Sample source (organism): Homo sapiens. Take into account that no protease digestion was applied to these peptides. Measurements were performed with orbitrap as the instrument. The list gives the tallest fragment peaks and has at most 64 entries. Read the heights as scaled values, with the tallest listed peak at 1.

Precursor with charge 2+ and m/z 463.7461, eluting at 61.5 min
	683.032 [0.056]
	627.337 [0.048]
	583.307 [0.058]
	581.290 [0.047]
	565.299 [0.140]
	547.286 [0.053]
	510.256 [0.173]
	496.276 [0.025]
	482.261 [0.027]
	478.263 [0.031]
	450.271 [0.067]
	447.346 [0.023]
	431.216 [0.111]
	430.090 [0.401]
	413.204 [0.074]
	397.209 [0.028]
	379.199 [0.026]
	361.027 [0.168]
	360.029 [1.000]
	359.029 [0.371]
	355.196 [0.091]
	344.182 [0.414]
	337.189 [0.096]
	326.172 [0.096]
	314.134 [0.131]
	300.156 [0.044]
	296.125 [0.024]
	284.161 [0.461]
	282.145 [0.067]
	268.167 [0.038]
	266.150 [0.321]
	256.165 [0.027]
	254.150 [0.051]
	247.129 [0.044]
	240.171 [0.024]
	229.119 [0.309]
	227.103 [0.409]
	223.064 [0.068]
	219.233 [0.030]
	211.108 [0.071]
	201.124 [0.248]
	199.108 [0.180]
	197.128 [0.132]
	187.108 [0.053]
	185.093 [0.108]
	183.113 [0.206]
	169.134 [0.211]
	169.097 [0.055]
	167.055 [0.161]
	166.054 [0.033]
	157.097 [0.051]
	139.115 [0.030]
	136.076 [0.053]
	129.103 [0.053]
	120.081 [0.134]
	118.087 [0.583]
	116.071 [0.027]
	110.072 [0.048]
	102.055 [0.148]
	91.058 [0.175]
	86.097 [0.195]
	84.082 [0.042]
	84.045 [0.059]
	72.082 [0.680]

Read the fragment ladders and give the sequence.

Given a precursor m/z of 463.7461 and a charge of 2+, the neutral mass equals 925.478 Da.

The y ladder begins at 19.018 (water plus a proton) and is read from the C-terminus:
y1 118.087: +99.069 = V
y2 247.129: +129.042 = E
y3 344.182: +97.053 = P
y4 431.216: +87.034 = S
y6 627.337: +196.121 = a gap consistent with P + V
MH+ - last y ion: 299.15 = a gap consistent with L/I + W

The b-ion series, read from the N-terminus, with a start of 1.007 (one proton):
b2 229.119: +228.112 = a gap consistent with D + L/I, or E + V, or M + P
b3 300.156: +71.037 = A
b4 397.209: +97.053 = P
b5 496.276: +99.067 = V
b6 583.307: +87.031 = S
MH+ less water exceeds the last b ion by 325.17, corresponding to an unresolved gap

Sequence with mass gaps: <228.112>APVSPEV.

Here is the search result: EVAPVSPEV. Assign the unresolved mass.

- EV: calculated 228.111, observed 228.112
Peptide mass: 925.476 Da (calculated).

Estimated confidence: near certain
Ions assigned:
mz,ion
72.082,immonium V
84.045,immonium E-H2O
102.055,a1+
118.087,y1+
201.124,a2+
211.108,b2-H2O+
229.119,b2+
247.129,y2+
266.150,int. PVS-H2O
268.167,int. VAP
282.145,b3-H2O+
284.161,int. PVS
296.125,int. SPE-H2O
300.156,b3+
314.134,int. SPE
326.172,y3-H2O+
344.182,y3+
355.196,int. APVS
379.199,b4-H2O+
397.209,b4+
413.204,y4-H2O+
431.216,y4+
478.263,b5-H2O+
496.276,b5+
510.256,int. PVSPE
565.299,b6-H2O+
583.307,b6+
627.337,y6+